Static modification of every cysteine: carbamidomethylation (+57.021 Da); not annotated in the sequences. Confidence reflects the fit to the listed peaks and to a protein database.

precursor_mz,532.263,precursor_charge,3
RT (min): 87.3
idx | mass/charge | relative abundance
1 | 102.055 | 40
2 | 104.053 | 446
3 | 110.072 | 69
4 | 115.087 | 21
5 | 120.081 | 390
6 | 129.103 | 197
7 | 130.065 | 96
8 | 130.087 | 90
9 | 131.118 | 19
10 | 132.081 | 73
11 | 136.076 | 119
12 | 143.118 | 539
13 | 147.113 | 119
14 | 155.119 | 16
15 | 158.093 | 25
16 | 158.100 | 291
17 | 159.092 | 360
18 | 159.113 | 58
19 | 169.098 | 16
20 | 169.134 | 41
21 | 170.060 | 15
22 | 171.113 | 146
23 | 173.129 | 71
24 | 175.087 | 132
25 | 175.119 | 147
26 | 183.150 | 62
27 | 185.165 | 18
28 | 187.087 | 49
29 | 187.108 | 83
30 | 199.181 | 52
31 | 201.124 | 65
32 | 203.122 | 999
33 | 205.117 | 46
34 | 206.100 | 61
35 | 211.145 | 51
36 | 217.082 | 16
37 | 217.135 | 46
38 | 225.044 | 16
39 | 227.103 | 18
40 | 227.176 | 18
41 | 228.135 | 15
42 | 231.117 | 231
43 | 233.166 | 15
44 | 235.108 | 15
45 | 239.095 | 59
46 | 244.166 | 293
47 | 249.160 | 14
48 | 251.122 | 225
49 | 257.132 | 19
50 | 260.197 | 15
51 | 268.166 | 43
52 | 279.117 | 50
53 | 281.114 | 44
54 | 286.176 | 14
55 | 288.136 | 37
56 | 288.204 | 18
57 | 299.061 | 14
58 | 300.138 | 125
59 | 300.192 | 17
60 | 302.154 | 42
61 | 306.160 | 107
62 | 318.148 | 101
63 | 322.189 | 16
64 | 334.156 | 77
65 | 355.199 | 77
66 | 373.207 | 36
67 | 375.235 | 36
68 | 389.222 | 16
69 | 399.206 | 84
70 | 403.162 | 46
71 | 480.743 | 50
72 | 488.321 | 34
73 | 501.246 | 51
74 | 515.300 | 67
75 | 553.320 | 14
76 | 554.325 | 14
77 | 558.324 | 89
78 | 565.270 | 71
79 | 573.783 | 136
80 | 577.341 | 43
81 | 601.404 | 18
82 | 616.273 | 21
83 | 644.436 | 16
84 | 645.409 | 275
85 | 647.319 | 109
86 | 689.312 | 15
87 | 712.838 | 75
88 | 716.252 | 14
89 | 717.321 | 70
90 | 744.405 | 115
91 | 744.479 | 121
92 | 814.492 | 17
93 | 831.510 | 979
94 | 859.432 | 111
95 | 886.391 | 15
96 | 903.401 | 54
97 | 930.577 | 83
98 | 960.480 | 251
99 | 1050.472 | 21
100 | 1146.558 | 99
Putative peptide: GLMFWTDWGKEPK (99%)
Mods: none
Elemental formula: C76H107N17O19S
Calculated monoisotopic mass: 1593.7650 Da
Share of listed intensity explained: 40%
Protein's organism: Homo sapiens
Observed mass: 1593.767 Da
Stretches of unproven order: G1-L2, G9-K10
Annotated peaks: 147.113 y1; 244.166 y2; 373.207 y3; 187.108 y3^2; 558.324 y5; 744.405 y6; 859.432 y7; 960.480 y8; 480.743 y8^2; 1146.558 y9; 573.783 y9^2; 647.319 y10^2; 712.838 y11^2; 171.113 b2; 302.154 b3; 129.103 y1-18; 130.087 y1-17; 355.199 y3-18; 565.270 y9-17^2; 143.118 a2; 403.162 internal-WTD; 501.246 internal-WGKE; 102.055 imm E; 104.053 imm M; 120.081 imm F; 159.092 imm W

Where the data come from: Derived from Homo sapiens. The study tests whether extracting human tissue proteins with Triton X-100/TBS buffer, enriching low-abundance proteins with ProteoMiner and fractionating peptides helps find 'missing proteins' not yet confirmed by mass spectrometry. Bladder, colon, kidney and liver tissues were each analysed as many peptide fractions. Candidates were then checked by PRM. Recorded for this sample: material: kidney tissue; method: LC-MS/MS, Q Exactive HF. Which fragmentation method? HCD.